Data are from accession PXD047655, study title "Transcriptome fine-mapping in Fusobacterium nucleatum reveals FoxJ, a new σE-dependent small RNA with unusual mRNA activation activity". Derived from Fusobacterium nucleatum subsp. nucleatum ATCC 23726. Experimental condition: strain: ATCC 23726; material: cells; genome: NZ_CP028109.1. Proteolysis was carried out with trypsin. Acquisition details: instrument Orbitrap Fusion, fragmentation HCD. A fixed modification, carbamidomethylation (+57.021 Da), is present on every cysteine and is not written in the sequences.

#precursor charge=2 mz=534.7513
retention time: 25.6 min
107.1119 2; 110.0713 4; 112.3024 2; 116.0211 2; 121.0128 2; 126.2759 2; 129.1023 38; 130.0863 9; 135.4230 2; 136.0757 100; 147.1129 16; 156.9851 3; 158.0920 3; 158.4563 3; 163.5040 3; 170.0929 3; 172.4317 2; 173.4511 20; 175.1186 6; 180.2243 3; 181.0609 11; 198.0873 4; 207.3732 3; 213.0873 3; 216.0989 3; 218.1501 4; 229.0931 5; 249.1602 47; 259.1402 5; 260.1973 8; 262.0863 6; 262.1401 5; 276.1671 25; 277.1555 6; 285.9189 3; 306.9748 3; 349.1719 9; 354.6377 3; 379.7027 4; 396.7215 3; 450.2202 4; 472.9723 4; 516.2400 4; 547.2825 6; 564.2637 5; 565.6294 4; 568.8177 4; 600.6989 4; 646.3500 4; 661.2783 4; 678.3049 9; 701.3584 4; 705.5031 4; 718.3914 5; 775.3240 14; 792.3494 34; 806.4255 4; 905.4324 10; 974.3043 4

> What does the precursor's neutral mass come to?
1067.488 Da, from (m/z − 1.00728) × 2.

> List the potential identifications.
1. YLNNNTSDK 99%

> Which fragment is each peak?
129.10 (y1-H2O), 130.09 (y1-NH3), 136.08 (imm. Y), 147.11 (y1), 198.09 (int(NT-H2O)), 216.10 (int(NT)), 229.09 (int(NN)), 249.16 (a2), 262.14 (y2), 277.16 (b2), 349.17 (y3), 450.22 (y4), 564.26 (y5), 661.28 (y6-NH3), 678.30 (y6), 775.32 (y7-NH3), 792.35 (y7), 905.43 (y8)

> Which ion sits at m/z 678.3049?
The annotation at m/z 678.3049 is y6, which stands for the last 6 residues (NNTSDK), charge 1+.

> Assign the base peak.
The ion imm. Y gives the peak at m/z 136.0757; it corresponds to the immonium ion of tyrosine.

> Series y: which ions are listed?
y1, y2, y3, y4, y5, y6, y7 and y8.

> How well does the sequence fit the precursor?
m/z (calc) = 534.7515; error = -0.3 ppm.